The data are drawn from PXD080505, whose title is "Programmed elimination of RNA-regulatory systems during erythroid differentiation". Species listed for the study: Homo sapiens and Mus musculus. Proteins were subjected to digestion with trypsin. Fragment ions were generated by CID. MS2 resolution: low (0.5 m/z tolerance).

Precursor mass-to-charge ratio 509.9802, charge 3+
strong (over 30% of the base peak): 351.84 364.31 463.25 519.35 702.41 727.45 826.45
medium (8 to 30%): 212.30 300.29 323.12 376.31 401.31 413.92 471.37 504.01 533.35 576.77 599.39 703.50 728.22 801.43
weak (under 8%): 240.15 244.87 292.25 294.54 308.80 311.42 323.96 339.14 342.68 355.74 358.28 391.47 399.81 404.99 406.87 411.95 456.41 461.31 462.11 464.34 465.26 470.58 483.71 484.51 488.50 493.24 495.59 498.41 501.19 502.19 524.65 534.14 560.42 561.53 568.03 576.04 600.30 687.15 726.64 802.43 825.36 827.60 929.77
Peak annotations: {"b3 2+": 300.29, "y4 2+": 323.12, "y5 2+": 351.84, "b4 2+": 364.31, "y1": 376.31, "y6 2+": 401.31, "b5 2+": 413.92, "y2": 463.25, "y2 13C": 464.34, "b2": 471.37, "parent-H2O 3+": 504.01, "b8 2+": 533.35, "b9 2+ or y9-H2O 2+": 576.77, "b3": 599.39, "b3 13C": 600.30, "y5": 702.41, "y5 13C": 703.50, "b4": 727.45, "y6": 801.43, "y6 13C": 802.43, "b5": 826.45, "b5 13C": 827.60}
Peptide call: (tmt)-QLQQVGT(-h2o)VSK(tmt)
Estimated probability: 90%
Modifications: a TMT 6/10/11-plex tag on the N-terminus, dehydration on T7 and a TMT 6/10/11-plex tag on K10
Molecular formula: C62[13C]8H120N16[15N]2O19
Monoisotopic mass: 1526.9186 Da
Precursor error: +0.1 ppm
Explained intensity: 75%
Backbone bonds with an ion: 7 of 9
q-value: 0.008
Source protein: Mitochondrial amidoxime reducing component 2 (Mtarc2, Q922Q1)
Species: Mus musculus
Observed mass: 1526.919 Da